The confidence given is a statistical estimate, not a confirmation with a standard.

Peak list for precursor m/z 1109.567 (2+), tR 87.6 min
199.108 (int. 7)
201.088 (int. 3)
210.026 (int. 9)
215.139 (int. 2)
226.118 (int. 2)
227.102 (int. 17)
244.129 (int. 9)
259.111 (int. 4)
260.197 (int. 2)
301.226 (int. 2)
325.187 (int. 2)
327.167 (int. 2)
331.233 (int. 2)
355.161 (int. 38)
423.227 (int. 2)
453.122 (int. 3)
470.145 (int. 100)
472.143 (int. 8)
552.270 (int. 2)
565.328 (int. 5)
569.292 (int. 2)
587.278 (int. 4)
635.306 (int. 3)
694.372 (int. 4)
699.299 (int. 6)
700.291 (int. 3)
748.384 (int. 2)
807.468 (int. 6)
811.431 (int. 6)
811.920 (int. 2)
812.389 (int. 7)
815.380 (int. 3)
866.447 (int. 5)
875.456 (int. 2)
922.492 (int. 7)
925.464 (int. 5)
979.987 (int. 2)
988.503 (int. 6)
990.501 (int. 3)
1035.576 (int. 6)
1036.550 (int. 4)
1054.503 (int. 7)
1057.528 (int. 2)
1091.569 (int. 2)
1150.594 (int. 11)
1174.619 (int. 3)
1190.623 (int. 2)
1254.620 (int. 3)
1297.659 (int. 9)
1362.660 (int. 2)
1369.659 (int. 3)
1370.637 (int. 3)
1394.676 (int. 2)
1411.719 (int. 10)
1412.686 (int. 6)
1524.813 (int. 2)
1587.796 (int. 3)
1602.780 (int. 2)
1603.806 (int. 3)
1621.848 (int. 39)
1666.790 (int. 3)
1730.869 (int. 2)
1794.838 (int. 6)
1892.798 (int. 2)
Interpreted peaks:
mz,ion
260.197,y2 +IK
331.233,y3 +A
565.328,y5 +SF
694.372,y6 +E
807.468,y7 +L
922.492,y8 +D
1035.576,y9 +I
1150.594,y10 +D
1297.659,y11 +F
1411.719,y12 +N
1524.813,y13 +L
1621.848,y14 +P
811.431,y14²⁺
875.456,y15²⁺ +Q
988.503,y17²⁺ +PE
1394.676,y12-NH3
1603.806,y14-H2O
866.447,y15-H2O²⁺
979.987,y17-NH3²⁺
1036.550,y18-NH3²⁺
215.139,a2
325.187,int(PLN)
355.161,int(PEQ)
Best match: ELPEQPLNFDIDLESFAIK (prob. 99%)
Modifications: none | Theoretical neutral mass: 2217.1205 Da | Intensity explained: 40% | Cleavages seen: 14 of 18 | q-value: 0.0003 | Measured neutral mass: 2217.119 Da

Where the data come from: The material is from Segatella baroniae B14. Sample conditions: strain: B14; material: cells; medium: M2-B. Peptides were generated by digestion with trypsin. For these measurements the instrument was Q Exactive HF and fragmentation was done by HCD.